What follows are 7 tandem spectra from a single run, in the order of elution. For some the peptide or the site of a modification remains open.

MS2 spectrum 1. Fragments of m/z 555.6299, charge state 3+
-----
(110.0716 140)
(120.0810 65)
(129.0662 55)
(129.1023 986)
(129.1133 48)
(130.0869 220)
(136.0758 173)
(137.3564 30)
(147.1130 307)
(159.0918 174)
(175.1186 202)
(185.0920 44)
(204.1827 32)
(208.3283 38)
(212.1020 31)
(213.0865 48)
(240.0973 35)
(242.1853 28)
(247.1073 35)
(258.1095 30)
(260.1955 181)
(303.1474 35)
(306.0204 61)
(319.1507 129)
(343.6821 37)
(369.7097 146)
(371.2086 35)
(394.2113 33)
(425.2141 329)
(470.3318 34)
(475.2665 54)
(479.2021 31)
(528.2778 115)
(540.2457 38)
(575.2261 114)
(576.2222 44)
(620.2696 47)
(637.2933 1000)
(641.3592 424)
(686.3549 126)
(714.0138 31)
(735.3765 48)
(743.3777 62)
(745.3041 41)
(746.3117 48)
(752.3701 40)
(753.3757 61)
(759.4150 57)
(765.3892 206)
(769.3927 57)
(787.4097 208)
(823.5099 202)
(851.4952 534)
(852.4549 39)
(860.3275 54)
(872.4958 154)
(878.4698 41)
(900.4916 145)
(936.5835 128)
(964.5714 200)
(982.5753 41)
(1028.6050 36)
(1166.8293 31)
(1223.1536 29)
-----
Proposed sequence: (ac)-YRLPNTLKPDSYR - 65%; or anything else - 35%
Peak annotations: Imm-R (129.1133), Imm-Y (136.0758), y1 (175.1186), y5++ (319.1507), b5++ (343.6821), b6++ (394.2113), y3 (425.2141), b3 (475.2665), y4 (540.2457), y5-NH3 (620.2696), y5 (637.2933), b5 (686.3549), a6 (759.4150), y6 (765.3892), b6-H2O (769.3927), b6 (787.4097), a7 (872.4958), y7 (878.4698), b7 (900.4916)

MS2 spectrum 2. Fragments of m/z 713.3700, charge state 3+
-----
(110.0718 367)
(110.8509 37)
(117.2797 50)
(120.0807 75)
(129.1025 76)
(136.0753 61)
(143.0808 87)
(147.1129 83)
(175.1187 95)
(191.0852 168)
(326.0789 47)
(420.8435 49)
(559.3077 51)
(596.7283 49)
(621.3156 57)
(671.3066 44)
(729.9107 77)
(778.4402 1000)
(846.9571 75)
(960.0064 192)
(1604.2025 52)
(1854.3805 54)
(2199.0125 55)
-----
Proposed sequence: SMPEHPAFQNELGIAALRR at M+1 - 90%
Calculated mass: 2136.0898 Da | Bond coverage: 5 of 18 | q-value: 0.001 | Protein match: TBC1 domain family member 9B (TBC1D9B, Q66K14)
Peak annotations: Imm-H (110.0718), Imm-F (120.0807), int AA (143.0808), y1 (175.1187), a2 (191.0852), y13++ (729.9107), y14++ (778.4402), y15++ (846.9571), y17++ (960.0064)

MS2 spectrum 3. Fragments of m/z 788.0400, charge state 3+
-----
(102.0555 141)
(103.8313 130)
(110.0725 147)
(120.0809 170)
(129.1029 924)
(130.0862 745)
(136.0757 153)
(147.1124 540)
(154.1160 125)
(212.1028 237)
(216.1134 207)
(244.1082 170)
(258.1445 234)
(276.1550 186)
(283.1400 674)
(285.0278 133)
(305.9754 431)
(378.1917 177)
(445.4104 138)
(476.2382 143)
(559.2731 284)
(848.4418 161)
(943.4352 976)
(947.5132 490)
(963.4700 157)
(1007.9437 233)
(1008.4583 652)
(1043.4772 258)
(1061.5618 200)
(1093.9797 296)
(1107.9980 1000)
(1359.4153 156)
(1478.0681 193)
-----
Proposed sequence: GWDSVDREVAEIRQEDEAEK at M+1 - 90%
Calculated mass: 2360.0880 Da | Bond coverage: 5 of 19 | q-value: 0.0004 | Protein match: Solute carrier family 2, facilitated glucose transporter member 5 (SLC2A5, P22732)
Peak annotations: Imm-E (102.0555), y1-H2O (129.1029), y1-NH3 (130.0862), y1 (147.1124), a2 (216.1134), b2 (244.1082), y2-H2O (258.1445), y2 (276.1550), y4 (476.2382), y9++ (559.2731), b16++ (943.4352), b18++ (1043.4772), b19++ (1107.9980)

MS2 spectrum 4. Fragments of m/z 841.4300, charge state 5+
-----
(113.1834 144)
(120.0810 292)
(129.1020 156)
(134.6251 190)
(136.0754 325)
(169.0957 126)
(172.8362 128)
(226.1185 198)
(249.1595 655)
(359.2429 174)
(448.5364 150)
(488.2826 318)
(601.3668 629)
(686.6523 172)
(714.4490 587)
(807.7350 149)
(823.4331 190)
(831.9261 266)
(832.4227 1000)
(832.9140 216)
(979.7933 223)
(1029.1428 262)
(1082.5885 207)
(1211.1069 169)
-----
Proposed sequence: YIPQQDALEDKIVEFHHNHIGQTPAESDFQLLEIAR at M+1 - 50%; or YIPQQDALEDKIVEFHHN(deam)HIGQTPAESDFQLLEIAR - 5%; or anything else - 45%
Peak annotations (first sequence): Imm-F (120.0810), Imm-Y (136.0754), int PA (169.0957), int PQ (226.1185), a2 (249.1595), y3 (359.2429), y4 (488.2826), y5 (601.3668), y6 (714.4490)

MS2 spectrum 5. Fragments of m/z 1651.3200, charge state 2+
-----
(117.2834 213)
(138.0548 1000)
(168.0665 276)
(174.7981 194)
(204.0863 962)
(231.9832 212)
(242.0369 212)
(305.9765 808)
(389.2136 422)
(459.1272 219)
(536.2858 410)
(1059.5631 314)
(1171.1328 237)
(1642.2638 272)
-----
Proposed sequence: YLTESYGTGQDIDDRIVEANPLLEAFGNAK at M+2 - 55%; or anything else - 45%
Peak annotations: y4 (389.2136), y5 (536.2858), y10 (1059.5631)

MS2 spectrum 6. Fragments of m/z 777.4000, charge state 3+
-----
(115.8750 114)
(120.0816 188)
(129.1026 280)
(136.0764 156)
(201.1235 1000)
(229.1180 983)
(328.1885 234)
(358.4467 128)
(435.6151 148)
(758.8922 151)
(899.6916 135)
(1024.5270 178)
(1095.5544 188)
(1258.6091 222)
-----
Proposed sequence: DLVLSGDLGSLYAMTQDKVFR at M+2 - 90%
Calculated mass: 2327.1831 Da | Bond coverage: 5 of 20 | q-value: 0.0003 | Protein match: Plexin-B2 (PLXNB2, O15031)
Peak annotations: Imm-F (120.0816), Imm-Y (136.0764), a2 (201.1235), b2 (229.1180), b3 (328.1885), y8 (1024.5270), y9 (1095.5544), y10 (1258.6091)

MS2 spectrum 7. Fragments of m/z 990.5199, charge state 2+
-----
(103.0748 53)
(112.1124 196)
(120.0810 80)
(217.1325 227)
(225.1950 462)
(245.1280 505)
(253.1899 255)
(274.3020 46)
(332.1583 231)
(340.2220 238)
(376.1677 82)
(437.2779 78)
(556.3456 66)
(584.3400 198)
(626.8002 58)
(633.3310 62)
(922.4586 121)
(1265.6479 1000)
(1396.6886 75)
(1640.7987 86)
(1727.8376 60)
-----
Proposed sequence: (+26)-LLSPFMPFVTEELFQR - 40%; or anything else - 60%
Peak annotations: a1 (112.1124), Imm-F (120.0810), int PF-CO (217.1325), a2 (225.1950), int PF (245.1280), b2 (253.1899), int SPF (332.1583), b3 (340.2220), int PFM (376.1677), b4 (437.2779), a5 (556.3456), b5 (584.3400), y10++ (633.3310), y7 (922.4586), y10 (1265.6479), y11 (1396.6886), y13 (1640.7987), y14 (1727.8376)

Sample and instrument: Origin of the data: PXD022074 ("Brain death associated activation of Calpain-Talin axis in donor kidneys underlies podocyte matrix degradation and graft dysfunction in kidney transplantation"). Sampled organism(s): Homo sapiens. The sample: run type: fraction series; material: kidney cortex biopsy, pooled; fraction: gel slice 06. The proteins were cleaved with trypsin. The instrument was Q Exactive HF.